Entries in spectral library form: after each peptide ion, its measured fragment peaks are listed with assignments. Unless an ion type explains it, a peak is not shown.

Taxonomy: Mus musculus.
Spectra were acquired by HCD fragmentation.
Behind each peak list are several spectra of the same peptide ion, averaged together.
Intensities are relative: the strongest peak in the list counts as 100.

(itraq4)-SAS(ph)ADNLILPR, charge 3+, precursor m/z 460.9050
175.119	14	y1
199.180	5	int(LI-CO)
227.176	4	int(LI)
255.145	10	y2-NH3
272.172	26	y2
372.199	4	b3-H3PO4
385.255	88	y3
442.186	4	a3
443.236	14	b4-H3PO4
498.339	100	y4
558.263	18	b5-H3PO4
611.423	12	y5
656.237	6	b5
672.306	42	b6-H3PO4
770.283	39	b6
785.390	14	b7-H3PO4
883.367	15	b7
How sure: 90%
Alternatives: (itraq4)-S(ph)ASADNLILPR, probability 10%

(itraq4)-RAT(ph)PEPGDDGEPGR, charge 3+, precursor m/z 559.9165
175.119	9	y1
199.108	16	int(PE-CO)
227.103	24	int(PE)
228.145	54	b3-H3PO4 2+
270.108	9	int(PGD)
276.672	19	b4-H3PO4 2+
277.134	20	b3 2+
329.193	63	y3
341.194	40	b5-H3PO4 2+
385.133	12	int(PGDD)
389.723	8	b6-H3PO4 2+
390.181	55	b5 2+
450.195	97	y9 2+
455.283	86	b3-H3PO4
475.744	7	b8-H3PO4 2+
515.256	45	y5
533.255	13	b9-H3PO4 2+
553.260	7	b3
554.242	15	prec-NH3 3+
630.284	24	y6
681.378	22	b5-H3PO4
745.310	16	y7
779.354	26	b5
802.332	41	y8
899.382	100	y9
1125.472	12	y11
How sure: 99%

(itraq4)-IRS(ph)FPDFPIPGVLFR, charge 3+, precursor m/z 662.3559
120.081	12	imm. F
155.082	8	int(PG)
175.119	9	y1
183.149	18	int(PI-CO)
211.145	3	int(PI)
213.087	4	int(PD)
242.162	5	b3-H3PO4 2+
254.150	8	int(PGV)
315.696	11	b4-H3PO4 2+
344.711	15	y6 2+
360.156	3	int(FPD)
367.234	5	int(IPGV)
414.295	4	b2
421.736	27	b6-H3PO4 2+
435.273	4	y3
470.725	34	b6 2+
483.318	6	b3-H3PO4
495.271	11	b7-H3PO4 2+
534.344	3	y4
543.798	17	b8-H3PO4 2+
544.263	7	b7 2+
591.362	15	y5
592.786	6	b8 2+
630.385	10	b4-H3PO4
671.391	6	y6-NH3
688.415	100	y6
801.502	6	y7
842.464	13	b6-H3PO4
898.553	18	y8
940.443	9	b6
989.534	10	b7-H3PO4
1045.624	4	y9
1087.511	10	b7
How sure: 99%

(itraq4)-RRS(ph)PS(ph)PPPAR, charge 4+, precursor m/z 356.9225
151.109	8	b1 2+
175.119	43	y1
220.634	8	y4 2+
229.160	4	b2 2+
246.156	15	y2
263.670	22	b3-H3PO4 2+
325.198	5	y3-H2O
326.183	5	y3-NH3
332.425	5	prec-H3PO4 4+
343.208	72	y3
395.694	100	b5-H3PO4 2+
440.258	21	y4
537.313	5	y5
How sure: 99%